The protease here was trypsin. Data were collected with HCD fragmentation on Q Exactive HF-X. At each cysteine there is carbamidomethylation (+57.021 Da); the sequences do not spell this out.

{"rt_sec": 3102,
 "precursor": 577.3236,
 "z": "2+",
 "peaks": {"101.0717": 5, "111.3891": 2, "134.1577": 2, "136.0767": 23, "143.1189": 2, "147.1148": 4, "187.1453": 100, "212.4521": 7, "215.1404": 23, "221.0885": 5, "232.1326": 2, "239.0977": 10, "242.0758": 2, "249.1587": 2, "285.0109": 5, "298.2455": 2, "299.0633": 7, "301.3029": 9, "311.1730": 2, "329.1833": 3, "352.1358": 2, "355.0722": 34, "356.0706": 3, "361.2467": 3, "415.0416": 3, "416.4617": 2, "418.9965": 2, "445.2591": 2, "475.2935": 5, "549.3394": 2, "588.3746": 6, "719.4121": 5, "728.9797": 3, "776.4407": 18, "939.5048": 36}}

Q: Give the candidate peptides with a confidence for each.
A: TLYGMLNTLK
How sure: 99%

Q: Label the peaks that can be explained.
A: imm(Y) = 136.0767, y1 = 147.1148, a2 = 187.1453, b2 = 215.1404, int. LNT-18 = 311.1730, int. LNT = 329.1833, int. YGM = 352.1358, y3 = 361.2467, y4 = 475.2935, y5 = 588.3746, y6 = 719.4121, y7 = 776.4407, y8 = 939.5048